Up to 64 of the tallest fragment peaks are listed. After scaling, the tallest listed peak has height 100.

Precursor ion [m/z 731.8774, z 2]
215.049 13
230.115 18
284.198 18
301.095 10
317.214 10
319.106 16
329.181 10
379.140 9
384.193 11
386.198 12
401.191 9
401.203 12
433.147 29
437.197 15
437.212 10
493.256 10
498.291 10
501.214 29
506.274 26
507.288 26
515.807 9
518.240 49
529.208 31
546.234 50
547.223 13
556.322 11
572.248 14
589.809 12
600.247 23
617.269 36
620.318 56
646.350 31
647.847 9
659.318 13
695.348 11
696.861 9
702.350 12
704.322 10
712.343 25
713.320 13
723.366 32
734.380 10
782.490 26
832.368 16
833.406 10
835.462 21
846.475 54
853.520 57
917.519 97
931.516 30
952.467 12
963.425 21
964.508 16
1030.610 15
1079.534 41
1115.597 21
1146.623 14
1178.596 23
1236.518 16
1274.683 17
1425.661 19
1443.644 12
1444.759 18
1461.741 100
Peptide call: AC(cam)SNIAILNLM(ox)AR
Conf.: secure, 99%
Runners-up: none
Calculated monoisotopic mass: 1461.7432 Da
Mass error: -2.0 ppm
Source protein: Diaminopimelate decarboxylase (lysA, B2UQ22)
Position in protein: 61-73
Taxon: Akkermansia muciniphila
Observed mass: 1461.740 Da
Assignments: {"b3-18": 301.10, "b3": 319.11, "b4": 433.15, "y4": 506.27, "y9-17(2+)": 507.29, "y9(2+)": 515.81, "a5": 518.24, "b5-17": 529.21, "b5": 546.23, "y5-64": 556.32, "b6-17": 600.25, "b6": 617.27, "y5": 620.32, "b7-18": 712.34, "b7-17": 713.32, "precursor-17(2+)": 723.37, "y7-64": 782.49, "y7": 846.48, "y8-64": 853.52, "y8": 917.52, "y9": 1030.61}

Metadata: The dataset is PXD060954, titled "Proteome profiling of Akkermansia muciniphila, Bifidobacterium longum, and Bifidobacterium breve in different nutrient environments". The biological source of the sample is Akkermansia muciniphila ATCC BAA-835. Conditions of this sample: strain: ATCC BAA-835; treatment: monoculture; medium: BHI base medium; material: cell pellet; time: 24 h. Peptides were produced with trypsin as the protease. Mass spectrometer used: timsTOF Pro.